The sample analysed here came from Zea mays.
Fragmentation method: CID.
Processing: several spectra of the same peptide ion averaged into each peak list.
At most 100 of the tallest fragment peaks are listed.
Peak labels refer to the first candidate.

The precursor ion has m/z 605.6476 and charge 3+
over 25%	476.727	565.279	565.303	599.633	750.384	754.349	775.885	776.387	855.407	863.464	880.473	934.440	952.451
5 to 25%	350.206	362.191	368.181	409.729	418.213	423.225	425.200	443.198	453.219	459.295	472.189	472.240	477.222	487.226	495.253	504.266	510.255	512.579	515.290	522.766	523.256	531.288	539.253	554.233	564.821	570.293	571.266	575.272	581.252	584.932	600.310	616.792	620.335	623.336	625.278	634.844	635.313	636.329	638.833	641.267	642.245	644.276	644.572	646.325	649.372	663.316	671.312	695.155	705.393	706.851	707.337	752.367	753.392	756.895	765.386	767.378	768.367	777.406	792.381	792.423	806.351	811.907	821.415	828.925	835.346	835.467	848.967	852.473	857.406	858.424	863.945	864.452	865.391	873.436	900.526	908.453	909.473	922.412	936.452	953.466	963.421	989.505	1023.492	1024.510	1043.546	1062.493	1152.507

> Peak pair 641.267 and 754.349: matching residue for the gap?
The separation is 113.082, consistent with leucine or isoleucine (L/I) at residue mass 113.084.

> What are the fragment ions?
425.200,y3
554.233,y4
641.267,y5
754.349,y6
855.407,y7
952.451,y8
476.727,y8++
828.925,y14++
523.256,b5
636.329,b6
750.384,b7
863.464,b8
531.288,b10++
777.406,b14++
934.440,y8-H2O
706.851,y12-NH3++
863.945,y15-NH3++
368.181,b4-H2O
423.225,b8-H2O++
472.240,b9-NH3++
1043.546,b10-H2O
522.766,b10-NH3++
768.367,b14-H2O++
835.467,a8
599.633,precursor-H2O+++
477.222,y8++ 13C
953.466,y8 13C

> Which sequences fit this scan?
1. ASQVHINLPTLSEYDK, high

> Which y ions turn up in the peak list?
y3, y4, y5, y6, y7, y8 and y14.